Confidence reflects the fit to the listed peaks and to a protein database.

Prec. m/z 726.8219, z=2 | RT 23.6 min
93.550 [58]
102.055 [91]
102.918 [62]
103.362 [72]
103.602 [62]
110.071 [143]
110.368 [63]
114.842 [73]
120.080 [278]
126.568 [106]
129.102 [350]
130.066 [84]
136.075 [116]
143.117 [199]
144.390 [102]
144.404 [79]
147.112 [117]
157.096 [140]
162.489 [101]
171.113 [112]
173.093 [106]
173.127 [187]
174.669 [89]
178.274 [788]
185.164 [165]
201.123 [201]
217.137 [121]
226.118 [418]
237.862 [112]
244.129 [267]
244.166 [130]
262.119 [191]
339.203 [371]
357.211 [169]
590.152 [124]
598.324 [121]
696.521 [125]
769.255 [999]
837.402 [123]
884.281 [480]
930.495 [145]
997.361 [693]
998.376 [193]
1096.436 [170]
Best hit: GVSLVLDGC[+57.0215]GC[+57.0215]C[+57.0215]R
Confidence in the match: almost certain
Mass error: -1.9 ppm | Matched intensity: 50% | Cleavages seen: 6 of 12 | Species: Homo sapiens | Neutral mass: 1451.629 Da | Residues the ladder does not order: G1-V2, G8-R13
Fragment ions: a2 (129.102); b2 (157.096); internal-SL-CO (173.127); internal-SL (201.123); b3-H2O (226.118); b3 (244.129); b4-H2O (339.203); b4 (357.211); y6 (769.255); y7 (884.281); y8 (997.361); y9 (1096.436)

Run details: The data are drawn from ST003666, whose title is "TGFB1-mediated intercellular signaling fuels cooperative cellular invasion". The sample analysed here came from Homo sapiens. The sample: material: conditioned medium; strain: follower subpopulation. Peptides were produced with trypsin as the protease. Instrument: Thermo Orbitrap Fusion Lumos Tribrid (fragmentation by HCD).